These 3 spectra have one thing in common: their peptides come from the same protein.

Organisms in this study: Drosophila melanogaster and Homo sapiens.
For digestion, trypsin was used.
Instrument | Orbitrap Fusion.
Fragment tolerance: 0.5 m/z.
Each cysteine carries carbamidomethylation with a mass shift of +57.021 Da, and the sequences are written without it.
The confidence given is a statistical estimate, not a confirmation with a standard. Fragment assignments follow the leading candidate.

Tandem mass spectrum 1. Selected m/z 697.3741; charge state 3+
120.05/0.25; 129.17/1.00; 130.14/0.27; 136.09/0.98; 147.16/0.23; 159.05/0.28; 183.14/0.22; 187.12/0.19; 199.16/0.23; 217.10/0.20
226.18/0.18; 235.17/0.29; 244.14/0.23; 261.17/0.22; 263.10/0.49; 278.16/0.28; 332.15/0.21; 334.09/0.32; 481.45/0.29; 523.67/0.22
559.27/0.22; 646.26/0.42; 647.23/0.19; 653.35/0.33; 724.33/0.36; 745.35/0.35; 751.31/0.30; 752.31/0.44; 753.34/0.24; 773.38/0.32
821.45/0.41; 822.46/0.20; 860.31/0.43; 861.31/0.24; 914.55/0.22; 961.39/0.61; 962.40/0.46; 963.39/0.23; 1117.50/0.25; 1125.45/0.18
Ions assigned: 136.09 Y immonium | 752.31 b7+ | 860.31 y8+ | 646.26 y6+ | 745.35 y7+ | 653.35 b6+ | 278.16 b5++ | 1117.50 b10+ | 753.34 b7+ isotope | 861.31 y8+ isotope | 147.16 y1+ | 244.14 y2-NH3+ | 559.27 y5+ | 261.17 y2+ | 332.15 y3+ | 647.23 y6+ isotope
Assignment: KSLPQVVYSDIDVSNLANK - very strong, 99%

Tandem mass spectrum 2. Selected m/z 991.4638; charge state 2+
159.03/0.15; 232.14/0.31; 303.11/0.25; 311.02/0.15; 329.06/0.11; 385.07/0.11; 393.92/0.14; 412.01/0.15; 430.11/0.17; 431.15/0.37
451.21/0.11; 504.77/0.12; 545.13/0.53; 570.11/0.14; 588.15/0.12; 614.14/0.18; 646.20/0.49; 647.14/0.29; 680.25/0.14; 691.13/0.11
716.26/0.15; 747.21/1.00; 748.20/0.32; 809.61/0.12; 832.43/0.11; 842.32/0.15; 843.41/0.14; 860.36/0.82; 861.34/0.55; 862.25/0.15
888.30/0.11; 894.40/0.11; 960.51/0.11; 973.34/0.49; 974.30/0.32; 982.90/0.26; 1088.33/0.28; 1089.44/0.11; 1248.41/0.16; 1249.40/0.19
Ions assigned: 747.21 y7+ | 860.36 y8+ | 861.34 y8+ isotope | 545.13 y5+ | 646.20 y6+ | 973.34 y9+ | 431.15 y4+ | 974.30 y9+ isotope | 748.20 y7+ isotope | 232.14 y2+ | 1088.33 y10+ | 303.11 y3+ | 430.11 b5-H2O+ | 1248.41 y11+ | 159.03 b2+ | 842.32 y8-H2O+ | 716.26 b8-H2O+ | 588.15 b7-H2O+ | 894.40 b9+ | 329.06 b4-H2O+ | 1089.44 y10+ isotope
Assignment: ASSTTGTQCDILTTNQAGR - very strong, 99%

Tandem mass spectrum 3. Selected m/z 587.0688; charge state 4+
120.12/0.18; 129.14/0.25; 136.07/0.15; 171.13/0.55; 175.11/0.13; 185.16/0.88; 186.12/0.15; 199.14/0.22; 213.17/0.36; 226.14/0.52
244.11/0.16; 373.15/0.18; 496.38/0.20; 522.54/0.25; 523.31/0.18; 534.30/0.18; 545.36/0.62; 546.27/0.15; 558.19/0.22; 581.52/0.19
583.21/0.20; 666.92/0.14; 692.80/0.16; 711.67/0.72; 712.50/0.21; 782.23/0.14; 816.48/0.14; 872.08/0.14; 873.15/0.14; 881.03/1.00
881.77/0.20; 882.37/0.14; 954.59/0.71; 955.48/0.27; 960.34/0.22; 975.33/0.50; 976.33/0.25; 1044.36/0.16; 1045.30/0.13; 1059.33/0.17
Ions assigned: 881.03 y16++ | 185.16 a2+ | 711.67 y6+ or y19+++ | 954.59 y17++ | 545.36 y10++ | 213.17 b2+ | 496.38 y4+ | 583.21 y5+ | 120.12 F immonium | 136.07 Y immonium | 882.37 b16++ | 782.23 y7+ or b14++ | 872.08 y16-H2O++ | 175.11 y1+
Assignment: VIPQFPSPRPHPPIAQSTGYR - very strong, 99%

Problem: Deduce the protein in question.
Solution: Anastral spindle 2, isoform A (ana2, Q9XZ31, Drosophila melanogaster).

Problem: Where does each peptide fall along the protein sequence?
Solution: KSLPQVVYSDIDVSNLANK (176-194), ASSTTGTQCDILTTNQAGR (236-254), VIPQFPSPRPHPPIAQSTGYR (278-298).

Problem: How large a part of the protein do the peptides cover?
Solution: They cover 14% of the protein, 59 of its 420 residues.